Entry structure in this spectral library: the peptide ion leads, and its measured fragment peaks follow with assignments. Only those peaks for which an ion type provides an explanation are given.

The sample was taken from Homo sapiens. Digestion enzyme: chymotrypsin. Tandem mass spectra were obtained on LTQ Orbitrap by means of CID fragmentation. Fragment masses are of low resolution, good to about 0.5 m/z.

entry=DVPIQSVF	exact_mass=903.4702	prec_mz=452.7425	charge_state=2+
165.97; 28% y1 / 187.17; 8% a2 / 215.08; 6% b2
352.23; 6% y3 / 407.19; 3% b4-18 / 425.25; 3% b4
480.38; 4% y4 / 525.37; 3% a5 / 553.39; 12% b5
640.17; 3% b6 / 672.49; 4% y6-18 / 690.32; 19% y6
721.39; 22% b7-18 / 739.34; 100% b7 / 740.40; 2% b7 13C
Est. probability: 99%